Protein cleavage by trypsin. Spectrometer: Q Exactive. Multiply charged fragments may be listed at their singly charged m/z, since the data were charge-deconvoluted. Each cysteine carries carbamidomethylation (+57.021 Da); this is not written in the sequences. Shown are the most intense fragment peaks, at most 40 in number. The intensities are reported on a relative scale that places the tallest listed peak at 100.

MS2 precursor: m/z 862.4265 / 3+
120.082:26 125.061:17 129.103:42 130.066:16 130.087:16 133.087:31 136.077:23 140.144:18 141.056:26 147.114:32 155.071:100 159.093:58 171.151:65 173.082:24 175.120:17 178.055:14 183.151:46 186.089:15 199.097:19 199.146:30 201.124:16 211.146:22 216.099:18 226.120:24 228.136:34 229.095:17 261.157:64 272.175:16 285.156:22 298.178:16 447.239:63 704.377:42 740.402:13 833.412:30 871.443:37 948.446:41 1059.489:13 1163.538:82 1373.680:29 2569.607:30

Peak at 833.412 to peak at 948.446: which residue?
The spacing of 115.034 matches aspartate (D), whose residue mass is 115.027.

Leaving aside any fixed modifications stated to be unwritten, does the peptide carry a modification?
Modifications to report: none.

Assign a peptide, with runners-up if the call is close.
VVGQQDLMINNPLSQDEGSLWNK
How sure: almost certain, 99%

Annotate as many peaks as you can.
[(129.10, "y1-18"), (130.09, "y1-17"), (147.11, "y1"), (159.09, "immonium W"), (171.15, "a2"), (183.15, "int(PL-28)"), (186.09, "int(GQ)"), (199.15, "b2"), (201.12, "int(LS)"), (211.15, "int(PL)"), (216.10, "int(SQ)"), (228.14, "int(IN)"), (229.10, "int(NN)"), (261.16, "y2"), (285.16, "int(VGQ)"), (298.18, "int(PLS)"), (447.24, "y3"), (704.38, "y6"), (740.40, "b7"), (833.41, "y7"), (871.44, "b8"), (948.45, "y8"), (1059.49, "y9-17"), (1163.54, "y10"), (1373.68, "y12")]